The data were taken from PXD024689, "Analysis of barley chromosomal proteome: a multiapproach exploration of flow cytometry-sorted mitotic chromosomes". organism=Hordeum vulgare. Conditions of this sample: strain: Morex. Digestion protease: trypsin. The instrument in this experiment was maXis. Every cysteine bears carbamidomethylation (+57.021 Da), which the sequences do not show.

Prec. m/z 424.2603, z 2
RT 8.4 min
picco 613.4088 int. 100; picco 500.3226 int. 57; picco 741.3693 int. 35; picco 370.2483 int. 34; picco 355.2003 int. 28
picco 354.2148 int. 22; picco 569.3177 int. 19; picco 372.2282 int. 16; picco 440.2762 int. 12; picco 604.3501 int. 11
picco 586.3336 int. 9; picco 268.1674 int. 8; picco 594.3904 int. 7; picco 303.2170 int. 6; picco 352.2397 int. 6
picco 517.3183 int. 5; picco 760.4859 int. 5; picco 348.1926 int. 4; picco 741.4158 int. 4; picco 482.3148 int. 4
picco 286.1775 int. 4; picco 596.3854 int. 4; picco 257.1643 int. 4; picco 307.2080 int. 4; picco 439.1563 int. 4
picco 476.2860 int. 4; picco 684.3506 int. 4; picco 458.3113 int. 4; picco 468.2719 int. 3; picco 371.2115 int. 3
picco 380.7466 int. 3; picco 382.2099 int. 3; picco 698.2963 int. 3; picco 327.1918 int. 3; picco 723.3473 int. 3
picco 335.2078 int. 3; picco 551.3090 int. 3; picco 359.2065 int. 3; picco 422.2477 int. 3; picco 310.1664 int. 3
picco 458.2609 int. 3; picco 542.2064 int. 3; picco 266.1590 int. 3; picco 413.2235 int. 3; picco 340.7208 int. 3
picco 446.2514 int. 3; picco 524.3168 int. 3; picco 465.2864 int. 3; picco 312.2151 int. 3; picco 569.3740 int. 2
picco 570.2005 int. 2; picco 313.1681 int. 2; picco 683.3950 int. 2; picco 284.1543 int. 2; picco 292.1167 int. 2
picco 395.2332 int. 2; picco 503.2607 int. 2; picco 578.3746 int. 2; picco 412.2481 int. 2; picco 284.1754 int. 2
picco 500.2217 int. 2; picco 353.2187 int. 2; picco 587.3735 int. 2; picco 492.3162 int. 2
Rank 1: SFLKQPK
How sure: firm, 99%
PTMs: none
Calculated monoisotopic mass: 846.4963 Da
Cleavages seen: 5 of 6
Precursor neutral mass: 846.506 Da
Order not shown by the fragments: P6-K7
Fragment assignments: 372.2282 y3, 500.3226 y4, 613.4088 y5, 307.2080 y5^2+, 760.4859 y6, 380.7466 y6^2+, 348.1926 b3, 476.2860 b4, 604.3501 b5, 354.2148 y3-18, 355.2003 y3-17, 482.3148 y4-18, 596.3854 y5-17, 586.3336 b5-18, 683.3950 b6-18, 257.1643 int KQ, 370.2483 int LKQ, 517.3183 int FLKQ